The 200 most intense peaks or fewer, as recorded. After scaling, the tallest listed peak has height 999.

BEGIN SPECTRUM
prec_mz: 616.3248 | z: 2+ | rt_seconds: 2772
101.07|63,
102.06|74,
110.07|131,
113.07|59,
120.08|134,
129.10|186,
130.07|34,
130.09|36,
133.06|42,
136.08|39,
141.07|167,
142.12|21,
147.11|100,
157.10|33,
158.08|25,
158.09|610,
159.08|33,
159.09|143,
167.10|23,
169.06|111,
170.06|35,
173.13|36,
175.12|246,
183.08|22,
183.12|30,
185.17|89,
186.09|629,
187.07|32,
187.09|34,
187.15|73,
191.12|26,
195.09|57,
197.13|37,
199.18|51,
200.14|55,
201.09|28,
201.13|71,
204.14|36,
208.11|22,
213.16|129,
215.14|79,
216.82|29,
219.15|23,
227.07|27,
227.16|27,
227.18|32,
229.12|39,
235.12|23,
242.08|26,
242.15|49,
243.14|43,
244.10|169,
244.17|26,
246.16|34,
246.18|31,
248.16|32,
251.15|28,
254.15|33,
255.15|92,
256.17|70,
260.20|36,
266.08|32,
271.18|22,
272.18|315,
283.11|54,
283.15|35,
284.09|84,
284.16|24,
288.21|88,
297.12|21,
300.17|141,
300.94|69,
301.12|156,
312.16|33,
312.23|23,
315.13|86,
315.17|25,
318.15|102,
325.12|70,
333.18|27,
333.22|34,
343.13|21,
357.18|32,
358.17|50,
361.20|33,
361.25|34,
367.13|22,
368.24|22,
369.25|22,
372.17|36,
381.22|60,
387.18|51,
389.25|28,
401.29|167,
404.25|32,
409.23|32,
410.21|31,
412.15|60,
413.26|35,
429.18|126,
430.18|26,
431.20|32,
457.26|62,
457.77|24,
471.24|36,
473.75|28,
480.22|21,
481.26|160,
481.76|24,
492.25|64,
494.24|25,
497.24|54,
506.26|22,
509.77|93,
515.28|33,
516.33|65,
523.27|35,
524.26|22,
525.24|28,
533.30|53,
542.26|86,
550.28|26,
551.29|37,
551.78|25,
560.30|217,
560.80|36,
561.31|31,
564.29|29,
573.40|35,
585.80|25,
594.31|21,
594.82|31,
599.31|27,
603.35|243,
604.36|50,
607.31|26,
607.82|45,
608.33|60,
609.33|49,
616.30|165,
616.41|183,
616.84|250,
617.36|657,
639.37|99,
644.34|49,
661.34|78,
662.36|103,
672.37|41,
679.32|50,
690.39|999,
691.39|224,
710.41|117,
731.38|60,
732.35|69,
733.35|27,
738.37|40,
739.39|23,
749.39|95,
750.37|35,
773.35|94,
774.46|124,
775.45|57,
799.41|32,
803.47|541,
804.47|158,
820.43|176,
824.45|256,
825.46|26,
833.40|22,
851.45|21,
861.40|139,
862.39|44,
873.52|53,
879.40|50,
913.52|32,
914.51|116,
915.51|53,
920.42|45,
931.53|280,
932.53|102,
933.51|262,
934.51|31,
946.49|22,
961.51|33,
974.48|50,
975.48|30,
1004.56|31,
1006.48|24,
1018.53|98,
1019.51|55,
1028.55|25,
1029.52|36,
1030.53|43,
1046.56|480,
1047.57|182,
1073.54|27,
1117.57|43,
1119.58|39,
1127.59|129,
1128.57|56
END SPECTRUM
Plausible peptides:
1. NADQLSSDLLR (prob. 99%)
Mods: none; Molecular formula: C50H86N16O20; Explained intensity: 41%; Cleavages seen: 8 of 10; Neutral mass: 1230.635 Da; Order not fixed by the main ion series: N1-A2, S7-D8
Fragment annotation: 175.12: y1; 288.21: y2; 401.29: y3; 603.35: y5; 690.39: y6; 803.47: y7; 931.53: y8; 1046.56: y9; 186.09: b2; 301.12: b3; 429.18: b4; 271.18: y2-17; 672.37: y6-18; 913.52: y8-18; 914.51: y8-17; 457.26: y8-18^2; 1028.55: y9-18; 515.28: y9-17^2; 169.06: b2-17; 283.11: b3-18; 284.09: b3-17; 412.15: b4-17; 524.26: b5-18; 158.09: a2; 159.08: int(AD-28); 173.13: int(LS-28); 183.12: int(LS-18); 187.07: int(AD); 199.18: int(LL-28); 201.13: int(LS); 227.18: int(LL); 229.12: int(DL); 242.15: int(QL); 244.10: int(DQ); 315.13: int(ADQ); 357.18: int(DQL); 101.07: Imm-Q; 187.09: b2 13C; 430.18: b4 13C; 457.77: y8-18^2 13C; 604.36: y5 13C; 691.39: y6 13C; 804.47: y7 13C; 915.51: y8-17 13C; 932.53: y8 13C; 1047.57: y9 13C
Likely co-fragmented peptide: WLLASTNSNVK (2+, m/z 616.84): 147.11: y1; 246.18: y2; 300.17: b2; 413.26: b3; 561.31: y5; 662.36: y6; 749.39: y7; 820.43: y8; 933.51: y9

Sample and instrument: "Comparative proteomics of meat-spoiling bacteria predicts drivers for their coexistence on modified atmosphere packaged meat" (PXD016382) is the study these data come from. The sample: material: bacterial cells; medium: meat simulation medium; time: exponential growth phase. Digestion of the proteins employed trypsin. Measured on Q Exactive HF-X (HCD).